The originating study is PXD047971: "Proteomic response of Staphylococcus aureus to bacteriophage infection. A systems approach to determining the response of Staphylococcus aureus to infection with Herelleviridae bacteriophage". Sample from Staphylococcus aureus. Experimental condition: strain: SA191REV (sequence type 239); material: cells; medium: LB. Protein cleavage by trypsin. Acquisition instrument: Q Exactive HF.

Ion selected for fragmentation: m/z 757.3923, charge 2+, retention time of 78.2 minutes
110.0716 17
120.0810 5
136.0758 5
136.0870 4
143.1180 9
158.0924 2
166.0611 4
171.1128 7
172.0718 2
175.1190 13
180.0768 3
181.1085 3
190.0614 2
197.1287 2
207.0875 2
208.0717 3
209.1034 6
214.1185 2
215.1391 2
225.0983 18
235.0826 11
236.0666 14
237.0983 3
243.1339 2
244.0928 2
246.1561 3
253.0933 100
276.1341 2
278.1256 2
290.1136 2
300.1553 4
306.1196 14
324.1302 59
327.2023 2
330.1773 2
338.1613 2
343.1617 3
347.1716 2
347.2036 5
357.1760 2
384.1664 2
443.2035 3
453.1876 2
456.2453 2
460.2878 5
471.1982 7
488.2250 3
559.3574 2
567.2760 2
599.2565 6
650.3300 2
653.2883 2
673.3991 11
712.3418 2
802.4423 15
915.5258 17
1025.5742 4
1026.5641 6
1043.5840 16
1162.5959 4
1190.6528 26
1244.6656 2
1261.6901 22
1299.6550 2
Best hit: DHAFQIENVITAR [confident]
Modified residues: none
Error: +1.0 ppm
Bonds covered: 11 of 12
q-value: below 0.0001
Source protein: Type II NADH:quinone oxidoreductase (SAV0941, Q99VE0)
Measured neutral mass: 1512.770 Da
Peaks accounted for:
175.1190 y1
246.1561 y2
347.2036 y3
460.2878 y4
559.3574 y5
673.3991 y6
802.4423 y7
915.5258 y8
1043.5840 y9
1190.6528 y10
1261.6901 y11
253.0933 b2
324.1302 b3
471.1982 b4
599.2565 b5
712.3418 b6
158.0924 y1-NH3
330.1773 y3-NH3
1025.5742 y9-H2O
1026.5641 y9-NH3
1244.6656 y11-NH3
235.0826 b2-H2O
306.1196 b3-H2O
453.1876 b4-H2O
225.0983 a2
443.2035 a4
181.1085 int HA-CO
197.1287 int IT-H2O
209.1034 int HA
214.1185 int NV
215.1391 int IT
243.1339 int IE
244.0928 int EN
276.1341 int FQ
327.2023 int NVI
343.1617 int ENV
347.1716 int AFQ
357.1760 int IEN
456.2453 int IENV
110.0716 imm. H
120.0810 imm. F